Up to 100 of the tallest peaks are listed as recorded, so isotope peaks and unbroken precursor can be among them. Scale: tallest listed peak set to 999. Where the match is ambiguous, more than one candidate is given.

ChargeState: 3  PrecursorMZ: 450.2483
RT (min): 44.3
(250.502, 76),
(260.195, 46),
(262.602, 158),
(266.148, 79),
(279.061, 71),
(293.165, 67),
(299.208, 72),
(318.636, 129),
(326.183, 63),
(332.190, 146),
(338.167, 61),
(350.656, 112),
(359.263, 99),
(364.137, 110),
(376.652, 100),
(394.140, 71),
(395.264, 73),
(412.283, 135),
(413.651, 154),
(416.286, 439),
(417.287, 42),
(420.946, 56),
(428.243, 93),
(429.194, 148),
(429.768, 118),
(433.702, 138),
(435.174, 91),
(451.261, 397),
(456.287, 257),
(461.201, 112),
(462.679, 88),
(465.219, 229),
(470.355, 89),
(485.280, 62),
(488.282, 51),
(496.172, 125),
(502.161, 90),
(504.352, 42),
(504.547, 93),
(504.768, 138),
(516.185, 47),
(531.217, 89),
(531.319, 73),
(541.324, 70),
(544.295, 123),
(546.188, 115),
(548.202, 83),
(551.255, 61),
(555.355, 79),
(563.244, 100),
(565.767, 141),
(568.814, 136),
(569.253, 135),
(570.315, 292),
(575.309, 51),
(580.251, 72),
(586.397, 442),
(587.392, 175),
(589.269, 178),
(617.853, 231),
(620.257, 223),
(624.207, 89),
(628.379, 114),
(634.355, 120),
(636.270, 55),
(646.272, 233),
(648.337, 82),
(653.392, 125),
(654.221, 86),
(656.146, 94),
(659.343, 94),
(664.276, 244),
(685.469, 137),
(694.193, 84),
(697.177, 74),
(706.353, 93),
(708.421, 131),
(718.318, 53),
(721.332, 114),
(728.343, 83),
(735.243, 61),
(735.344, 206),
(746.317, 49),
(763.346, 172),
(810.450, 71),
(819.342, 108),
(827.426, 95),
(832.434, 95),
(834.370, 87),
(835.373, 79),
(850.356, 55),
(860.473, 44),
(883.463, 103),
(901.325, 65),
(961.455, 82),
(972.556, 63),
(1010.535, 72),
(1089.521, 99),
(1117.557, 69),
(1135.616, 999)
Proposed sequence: DM(diox)RQTVAVGVIK (85%)
Modifications: dioxidation on M2; Theoretical neutral mass: 1347.7180 Da; Matched intensity: 21%; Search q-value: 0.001
Matched peaks: 260.20 (y2) | 279.06 (b2) | 359.26 (y3) | 416.29 (y4) | 417.29 (y4 iso1) | 435.17 (b3) | 546.19 (b4-NH3) | 586.40 (y6) | 646.27 (b5-H2O) | 664.28 (b5) | 685.47 (y7) | 735.34 (a6) | 746.32 (b6-NH3) | 763.35 (b6) | 834.37 (b7) | 835.37 (b7 iso1) | 1089.52 (b10)

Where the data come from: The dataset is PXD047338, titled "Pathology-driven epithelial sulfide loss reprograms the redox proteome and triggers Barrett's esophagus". Species of origin: Homo sapiens. Sample details: material: esophageal biopsy. Enzyme used for proteolysis: trypsin. Spectrometer: timsTOF Pro 2.